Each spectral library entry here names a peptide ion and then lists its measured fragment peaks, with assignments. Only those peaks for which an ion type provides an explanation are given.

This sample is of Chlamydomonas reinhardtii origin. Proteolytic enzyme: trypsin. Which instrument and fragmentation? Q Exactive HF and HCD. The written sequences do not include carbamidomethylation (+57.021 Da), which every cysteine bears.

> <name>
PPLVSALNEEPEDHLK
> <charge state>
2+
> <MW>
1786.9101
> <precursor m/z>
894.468
mz        Relative  Ion
129.102   26        y_1-H2O+
130.086   8         y_1-NH3+
147.113   21        y_1+
167.118   14        a_2+
183.149   90        PL-CO internal
195.113   29        b_2+
211.144   100       PL internal
223.156   30        HL-CO internal
225.098   22        DH-CO internal
244.093   10        NE internal
251.150   46        HL internal
253.093   27        DH internal
260.197   17        y_2+
308.197   70        b_3+
310.213   23        PLV internal
342.128   37        PED internal
373.135   13        NEE internal
397.256   61        y_3+
407.265   64        b_4+
468.284   8         PLVSA internal
479.189   31        PEDH internal
494.295   17        b_5+
512.280   15        y_4+
565.337   20        b_6+
592.273   22        PEDHL internal
650.423   15        a_7+
678.419   10        b_7+
720.370   14        y_6-H2O+
738.378   61        y_6+
792.461   12        b_8+
849.417   15        y_7-H2O+
867.426   11        y_7+
921.500   12        b_9+
1050.547  29        b_10+
1110.512  14        y_9+
1223.604  10        y_10+
1381.667  15        y_12+
1391.687  14        b_13+
1480.739  10        y_13+
Confidence: 99%

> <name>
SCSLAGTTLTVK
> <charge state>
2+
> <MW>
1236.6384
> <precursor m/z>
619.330
mz        Relative  Ion
86.097    71        imm. L/I
129.102   73        y_1-H2O+
130.086   49        y_1-NH3+
133.044   23        imm. C(cam)
147.113   100       y_1+
220.075   32        a_2+
246.182   25        y_2+
248.069   70        b_2+
298.176   23        TTL-H2O internal
316.188   16        TTL internal
317.091   37        b_3-H2O+
335.103   28        b_3+
347.228   49        y_3+
460.312   20        y_4+
561.362   13        y_5+
719.424   32        y_7+
790.465   34        y_8+
Confidence: 99%

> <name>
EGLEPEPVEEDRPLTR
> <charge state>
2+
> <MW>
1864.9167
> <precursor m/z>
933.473
mz        Relative  Ion
143.118   19        GL-CO internal
157.109   9         y_1-H2O+
158.093   9         y_1-NH3+
159.077   11        a_2+
169.061   19        b_2-H2O+
169.133   43        PV-CO internal
171.113   18        GL internal
175.119   100       y_1+
187.071   57        b_2+
197.128   20        PV internal
199.107   35        EP-CO internal
209.092   17        EP-H2O internal
227.102   42        EP internal
243.134   26        LE internal
259.093   7         EE internal
276.166   7         y_2+
282.145   17        b_3-H2O+
300.155   26        b_3+
486.302   60        y_4+
570.240   12        PVEED internal
597.809   7         y_10-NH3++
606.321   63        y_10++
625.378   18        y_5-NH3+
642.405   38        y_5+
719.370   35        y_12++
726.341   12        PVEEDR internal
740.409   9         y_6-NH3+
774.887   8         y_13-H2O++
868.937   8         y_15++
924.464   14        precursor-H2O++
998.489   16        y_8-NH3+
1097.549  10        y_9-NH3+
1194.615  27        y_10-NH3+
1211.643  8         y_10+
1420.710  10        y_12-NH3+
Confidence: 99%

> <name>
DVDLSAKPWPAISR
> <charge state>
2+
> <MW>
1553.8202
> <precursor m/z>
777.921
mz        Relative  Ion
112.087   14        imm. R-NH3
158.092   17        y_1-NH3+
159.092   11        imm. W
169.097   18        PA internal
173.129   10        LS-CO internal
175.119   100       y_1+
183.112   10        LS-H2O internal
187.107   48        a_2+
200.139   13        AK internal
201.123   24        LS internal
215.102   46        b_2+
229.117   10        DL internal
282.181   10        PAI internal
284.138   11        PW internal
330.129   50        b_3+
543.322   18        y_5+
826.456   85        y_7+
954.553   10        y_8+
1112.619  24        y_10+
Confidence: 99%